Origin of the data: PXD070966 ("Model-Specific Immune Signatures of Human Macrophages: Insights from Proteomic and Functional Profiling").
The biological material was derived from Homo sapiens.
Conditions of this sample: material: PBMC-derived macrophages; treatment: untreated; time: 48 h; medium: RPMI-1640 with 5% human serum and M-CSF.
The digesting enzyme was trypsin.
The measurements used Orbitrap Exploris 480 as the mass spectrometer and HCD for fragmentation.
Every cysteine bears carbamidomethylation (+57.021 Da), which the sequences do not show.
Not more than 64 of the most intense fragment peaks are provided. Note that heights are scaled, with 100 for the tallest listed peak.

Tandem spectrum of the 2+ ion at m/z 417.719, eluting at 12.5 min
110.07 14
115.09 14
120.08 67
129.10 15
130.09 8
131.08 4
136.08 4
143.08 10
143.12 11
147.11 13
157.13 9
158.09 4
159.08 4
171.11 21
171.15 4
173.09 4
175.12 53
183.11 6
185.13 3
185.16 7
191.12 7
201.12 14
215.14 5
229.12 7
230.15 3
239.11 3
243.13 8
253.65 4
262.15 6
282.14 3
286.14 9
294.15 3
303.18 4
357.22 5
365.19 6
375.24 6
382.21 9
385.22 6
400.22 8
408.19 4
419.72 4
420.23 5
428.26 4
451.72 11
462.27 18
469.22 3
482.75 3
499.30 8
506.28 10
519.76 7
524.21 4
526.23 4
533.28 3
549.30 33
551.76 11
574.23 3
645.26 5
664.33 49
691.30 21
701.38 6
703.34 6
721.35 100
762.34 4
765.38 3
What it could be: {"LGDSSLSR": "99%"}
PTMs: none | Chemical formula: C33H59N11O14 | Calculated monoisotopic mass: 833.4243 Da | From protein: Eukaryotic translation initiation factor 3 subunit A (EIF3A, Q14152) | Taxon: Homo sapiens | Stretches of unproven order: none
Matched peaks: 143.12 is a2 | 158.09 is y1-NH3 | 171.11 is b2 | 175.12 is y1 | 183.11 is int(SL-H2O) | 201.12 is int(SL) | 262.15 is y2 | 286.14 is b3 | 357.22 is y3-H2O | 375.24 is y3 | 462.27 is y4 | 549.30 is y5 | 664.33 is y6 | 703.34 is y7-H2O | 721.35 is y7